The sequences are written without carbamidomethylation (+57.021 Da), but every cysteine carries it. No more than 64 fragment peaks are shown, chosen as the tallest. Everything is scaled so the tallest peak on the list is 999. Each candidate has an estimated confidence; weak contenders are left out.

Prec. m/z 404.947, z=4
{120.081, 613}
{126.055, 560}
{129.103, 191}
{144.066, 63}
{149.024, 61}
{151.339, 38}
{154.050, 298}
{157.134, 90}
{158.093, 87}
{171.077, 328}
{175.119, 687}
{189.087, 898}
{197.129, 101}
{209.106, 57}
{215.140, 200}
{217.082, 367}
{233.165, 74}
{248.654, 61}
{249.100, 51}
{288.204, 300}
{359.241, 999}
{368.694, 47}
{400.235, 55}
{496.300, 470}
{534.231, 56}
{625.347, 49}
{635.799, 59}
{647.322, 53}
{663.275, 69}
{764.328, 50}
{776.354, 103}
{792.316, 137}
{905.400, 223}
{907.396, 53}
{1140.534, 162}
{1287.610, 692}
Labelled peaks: [(175.119, "y1 +R"), (288.204, "y2 +I"), (359.241, "y3 +A"), (496.300, "y4 +H"), (248.654, "y4(2+)"), (625.347, "y5 +E"), (1140.534, "y9"), (1287.610, "y10 +F"), (217.082, "b2 +SE"), (158.093, "y1-NH3"), (368.694, "y6-H2O(2+)"), (635.799, "y10-NH3(2+)"), (189.087, "a2"), (209.106, "internal-HA"), (534.231, "internal-FDRD"), (120.081, "Imm-F")]
Candidates, best first:
1. SELFDRDEEHAIR, probability 0.99
Molecular formula: C68H105N21O25
Calculated mass: 1615.7590 Da
Share of listed intensity explained: 67%
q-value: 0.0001

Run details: The sample derives from Verticillium dahliae JR2. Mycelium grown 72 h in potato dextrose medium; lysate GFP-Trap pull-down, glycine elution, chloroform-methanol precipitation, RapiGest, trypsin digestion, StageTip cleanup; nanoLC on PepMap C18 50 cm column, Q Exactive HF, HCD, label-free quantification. Experimental condition: strain: JR2; material: mycelium; medium: potato dextrose medium; time: 72 h growth; extract: GFP-Trap affinity pull-down. Enzymatic digestion was performed using trypsin. The peptides were measured on Q Exactive HF. Multiply charged fragments may be listed at their singly charged m/z, since the data were charge-deconvoluted.